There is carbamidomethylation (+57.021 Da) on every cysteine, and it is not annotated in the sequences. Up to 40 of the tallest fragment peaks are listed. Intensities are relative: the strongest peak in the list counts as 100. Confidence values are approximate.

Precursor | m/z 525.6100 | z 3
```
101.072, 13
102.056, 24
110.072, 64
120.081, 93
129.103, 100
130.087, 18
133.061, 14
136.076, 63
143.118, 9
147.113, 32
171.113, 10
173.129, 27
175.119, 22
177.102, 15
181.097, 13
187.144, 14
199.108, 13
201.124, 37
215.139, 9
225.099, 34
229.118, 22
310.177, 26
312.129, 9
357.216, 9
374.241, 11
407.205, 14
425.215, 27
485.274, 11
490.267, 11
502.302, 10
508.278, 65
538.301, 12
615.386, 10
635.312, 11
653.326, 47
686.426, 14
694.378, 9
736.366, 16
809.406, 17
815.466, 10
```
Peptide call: HSSLIDIDSVPTYK [high]
Mods: none | Bonds covered: 10 of 13 | Protein's organism: Homo sapiens | Measured neutral mass: 1573.808 Da
Peak assignments: {"y1": 147.11, "y2": 310.18, "y4": 508.28, "y6": 694.38, "y7": 809.41, "b2": 225.10, "b3": 312.13, "b4": 425.22, "b5": 538.30, "b6": 653.33, "y1-H2O": 129.10, "y1-NH3": 130.09, "y4-H2O": 490.27, "b4-H2O": 407.21, "b6-H2O": 635.31, "internal PT-CO": 171.11, "internal SL-CO": 173.13, "internal PT-H2O": 181.10, "internal PT": 199.11, "internal SL": 201.12, "internal ID": 229.12, "imm. H": 110.07, "imm. Y": 136.08}

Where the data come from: The sample under study is from Homo sapiens. Sample conditions: material: peripheral blood mononuclear cells; treatment: inflammatory stimulation plus dexamethasone; extract: nuclear proteins; method: Q Exactive LC-MS/MS. Digest: trypsin. Peptides were fragmented with HCD.